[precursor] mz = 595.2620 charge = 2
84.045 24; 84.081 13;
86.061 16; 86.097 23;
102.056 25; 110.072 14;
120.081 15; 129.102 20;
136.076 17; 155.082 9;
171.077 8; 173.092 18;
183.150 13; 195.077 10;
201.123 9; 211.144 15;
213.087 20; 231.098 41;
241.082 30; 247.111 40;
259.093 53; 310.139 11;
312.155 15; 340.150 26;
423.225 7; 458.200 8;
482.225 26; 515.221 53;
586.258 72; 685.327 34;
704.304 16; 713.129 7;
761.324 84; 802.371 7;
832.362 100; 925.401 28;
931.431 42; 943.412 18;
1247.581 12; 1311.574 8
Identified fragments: y2+ +PM = 247.111, y6+ = 704.304, y7+ +G = 761.324, y8+ +A = 832.362, y9+ +V = 931.431, b2+ +EE = 259.093, b9+ = 943.412, b2-H2O+ = 241.082, b3-H2O+ = 340.150, b9-H2O+ = 925.401, a1+ = 102.056, a2+ = 231.098, precursor-H2O++ = 586.258, int DP = 213.087, int GRED = 458.200, immonium E-H2O = 84.045
Candidates, best first:
1. EEVAGGREDPM (prob. 99%)
Formula: C47H76N14O20S
Theoretical neutral mass: 1188.5081 Da
Precursor error: +1.1 ppm
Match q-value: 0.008
Organism: Homo sapiens
Measured neutral mass: 1188.509 Da
Stretches of unproven order: G6-D9, P10-M11

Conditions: In terms of species, the sample is from Homo sapiens. The study tests whether LC-MS/MS peptidomics of tooth enamel can estimate the sex of human remains by detecting X- and Y-chromosome amelogenin peptides. Teeth from 23 individuals of different archaeological age, preservation state and tooth generation (deciduous and permanent) were acid-etched and analysed. Two teeth were etched three times in succession; the others were etched once. Experimental condition: material: tooth enamel (archaeological remains). Peptides analyzed as is, no protease digest. The mass spectrometer was Q Exactive.